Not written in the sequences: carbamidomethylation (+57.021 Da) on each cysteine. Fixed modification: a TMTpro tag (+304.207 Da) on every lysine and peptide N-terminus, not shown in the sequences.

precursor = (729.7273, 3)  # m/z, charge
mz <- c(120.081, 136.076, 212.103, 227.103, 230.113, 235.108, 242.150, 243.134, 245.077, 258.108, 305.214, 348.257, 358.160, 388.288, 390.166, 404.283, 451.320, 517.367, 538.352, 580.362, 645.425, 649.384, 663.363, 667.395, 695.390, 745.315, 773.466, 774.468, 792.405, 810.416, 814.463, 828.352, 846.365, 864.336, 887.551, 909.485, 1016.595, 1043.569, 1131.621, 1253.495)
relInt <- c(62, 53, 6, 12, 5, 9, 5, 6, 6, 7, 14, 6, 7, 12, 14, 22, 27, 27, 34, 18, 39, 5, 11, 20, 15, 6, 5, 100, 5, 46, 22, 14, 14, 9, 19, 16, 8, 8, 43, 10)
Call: VLQELEDFVDDKE, probability 0.99
Mods: only the fixed ones
Molecular formula: C85[13C]14H157N17[15N]4O33
Error: -0.1 ppm
Intensity explained: 63%
Bonds covered: 11 of 12
Source protein: LRAT domain containing 1 (Lratd1, G3V9V1)
Position in protein: 308-320
Order not shown by the fragments: K12-E13
Fragment matches: 120.081 Imm-F | 230.113 internal QE-CO | 242.150 internal LQ | 243.134 internal EL | 245.077 internal ED | 258.108 internal QE | 305.214 whole tag | 358.160 internal LED | 404.283 b1 | 517.367 b2 | 580.362 y2 | 645.425 b3 | 663.363 internal DDK | 695.390 y3 | 774.468 b4 | 792.405 y4-H2O | 810.416 y4 | 887.551 b5 | 909.485 y5 | 1016.595 b6 | 1131.621 b7

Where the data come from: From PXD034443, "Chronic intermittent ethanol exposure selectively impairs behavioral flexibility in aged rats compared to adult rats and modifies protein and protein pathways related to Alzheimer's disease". The analysed material came from Rattus norvegicus. Experimental condition: material: hippocampus; time: aged (70 weeks old at start); tmt mix: ethanol gavage and water gavage rats; fraction: 17. Enzymatic digestion was performed using trypsin. Acquisition was done on Q Exactive HF.